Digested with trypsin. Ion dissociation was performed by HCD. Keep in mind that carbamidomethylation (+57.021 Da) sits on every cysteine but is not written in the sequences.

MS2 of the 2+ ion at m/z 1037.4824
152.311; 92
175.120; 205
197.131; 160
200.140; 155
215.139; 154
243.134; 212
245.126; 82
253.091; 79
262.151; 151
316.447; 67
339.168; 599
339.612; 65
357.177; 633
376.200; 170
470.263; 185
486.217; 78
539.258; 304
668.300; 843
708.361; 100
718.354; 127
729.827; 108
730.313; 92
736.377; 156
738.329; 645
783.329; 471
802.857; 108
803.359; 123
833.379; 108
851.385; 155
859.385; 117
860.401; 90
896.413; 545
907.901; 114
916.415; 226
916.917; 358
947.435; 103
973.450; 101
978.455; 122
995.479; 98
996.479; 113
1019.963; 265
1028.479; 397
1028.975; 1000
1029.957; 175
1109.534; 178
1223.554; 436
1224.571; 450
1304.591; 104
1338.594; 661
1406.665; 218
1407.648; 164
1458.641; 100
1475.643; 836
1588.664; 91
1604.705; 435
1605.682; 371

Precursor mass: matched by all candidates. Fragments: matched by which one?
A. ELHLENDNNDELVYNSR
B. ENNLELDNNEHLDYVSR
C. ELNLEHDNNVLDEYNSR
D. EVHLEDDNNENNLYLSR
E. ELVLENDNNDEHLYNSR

Candidate C, ELNLEHDNNVLDEYNSR. Count the b and y ions that match: 11 for A, 2 for B, 22 for C, 2 for D and 6 for E.

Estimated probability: 0.99
Interpreted peaks: 175.120 -> y1, 215.139 -> a2, 243.134 -> b2, 245.126 -> y2-NH3, 253.091 -> int(HD), 262.151 -> y2, 339.168 -> b3-H2O, 357.177 -> b3, 376.200 -> y3, 470.263 -> b4, 539.258 -> y4, 668.300 -> y5, 718.354 -> b6-H2O, 729.827 -> y12-NH3++, 738.329 -> y12++, 783.329 -> y6, 802.857 -> y13++, 803.359 -> y13++ iso1, 833.379 -> b7-H2O, 851.385 -> b7, 859.385 -> y14++, 896.413 -> y7, 907.901 -> y15-NH3++, 916.415 -> y15++, 916.917 -> y15++ iso1, 947.435 -> b8-H2O, 978.455 -> y8-NH3, 995.479 -> y8, 996.479 -> y8 iso1, 1028.479 -> p-H2O++, 1028.975 -> p-NH3++, 1109.534 -> y9, 1223.554 -> y10, 1338.594 -> y11, 1406.665 -> b12, 1458.641 -> y12-NH3, 1475.643 -> y12, 1604.705 -> y13